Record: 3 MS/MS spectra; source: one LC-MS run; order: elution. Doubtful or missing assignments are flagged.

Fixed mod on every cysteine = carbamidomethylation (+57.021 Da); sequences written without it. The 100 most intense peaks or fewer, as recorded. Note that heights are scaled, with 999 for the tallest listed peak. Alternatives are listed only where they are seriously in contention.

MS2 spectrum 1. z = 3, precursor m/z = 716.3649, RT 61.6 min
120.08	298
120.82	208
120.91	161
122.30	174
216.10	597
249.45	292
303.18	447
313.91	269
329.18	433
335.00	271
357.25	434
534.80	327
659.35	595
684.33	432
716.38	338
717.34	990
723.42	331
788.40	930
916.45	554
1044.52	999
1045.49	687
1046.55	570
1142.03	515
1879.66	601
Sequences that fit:
* NTIIIM(ox)TSNVGAQELQDQR - probable
Formula: C88H151N27O33S | Mass error: +1.9 ppm | Bonds covered: 7 of 18 | Taxon: Staphylococcus aureus | Observed mass: 2146.073 Da
What each peak is:
216.10 b2+
303.18 y2+
329.18 b3+
659.35 y5+
788.40 y6+
916.45 y7+
1044.52 y9+

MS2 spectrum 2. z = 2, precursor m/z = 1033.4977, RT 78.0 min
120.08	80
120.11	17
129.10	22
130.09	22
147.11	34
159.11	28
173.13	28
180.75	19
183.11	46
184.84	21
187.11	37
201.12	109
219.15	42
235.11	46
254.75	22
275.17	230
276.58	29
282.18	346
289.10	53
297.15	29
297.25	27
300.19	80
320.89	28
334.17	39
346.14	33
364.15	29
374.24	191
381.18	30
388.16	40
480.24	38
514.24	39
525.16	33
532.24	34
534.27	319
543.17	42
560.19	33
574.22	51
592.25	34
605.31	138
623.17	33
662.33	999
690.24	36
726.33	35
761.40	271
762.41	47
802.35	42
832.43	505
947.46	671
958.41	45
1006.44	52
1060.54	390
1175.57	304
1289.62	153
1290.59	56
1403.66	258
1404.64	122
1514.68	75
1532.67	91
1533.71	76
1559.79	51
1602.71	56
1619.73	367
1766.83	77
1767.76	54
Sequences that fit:
* ISVFSENNDIDAVGACVGAK - confident
Formula: C87H140N24O32S | Mass error: +1.1 ppm | Bonds covered: 16 of 19 | Observed mass: 2064.981 Da
What each peak is:
120.08 imm. F
129.10 y1-H2O+
130.09 y1-NH3+
147.11 y1+
159.11 internal SV-CO
173.13 a2+
183.11 b2-H2O+
187.11 internal SV
201.12 b2+
235.11 internal FS
275.17 y3+
282.18 b3-H2O+
289.10 internal GAC
300.19 b3+
334.17 internal SVF
346.14 internal FSE-H2O
364.15 internal FSE
374.24 y4+
388.16 internal VGAC
534.27 y5+
605.31 y6+
662.33 y7+
761.40 y8+
832.43 y9+
947.46 y10+
1006.44 b9+
1060.54 y11+
1175.57 y12+
1289.62 y13+
1403.66 y14+
1602.71 y16-NH3+
1619.73 y16+

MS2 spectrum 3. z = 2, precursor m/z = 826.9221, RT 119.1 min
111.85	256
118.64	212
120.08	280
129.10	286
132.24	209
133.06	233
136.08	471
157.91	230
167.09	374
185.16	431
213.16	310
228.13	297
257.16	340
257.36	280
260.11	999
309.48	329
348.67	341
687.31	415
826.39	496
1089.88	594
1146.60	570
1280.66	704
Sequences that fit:
* MQIELTDAAVTWFK - possible
Observed mass: 1651.830 Da
What each peak is:
120.08 imm. F
129.10 y1-H2O+
260.11 b2+
1280.66 y11+

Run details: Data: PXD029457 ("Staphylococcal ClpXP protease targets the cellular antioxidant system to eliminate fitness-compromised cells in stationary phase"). Taxon: Staphylococcus aureus. The study asks how Staphylococcus aureus maintains population fitness in stationary phase after growth with excess glucose, proposing that acetate-induced protein damage triggers ClpXP-dependent cell death by degrading antioxidant capacity. Proteomes of a clpP mutant and wild type were compared in stationary phase, with three biological replicates per group. Protease: trypsin. Mass spectrometer: Orbitrap Fusion Lumos.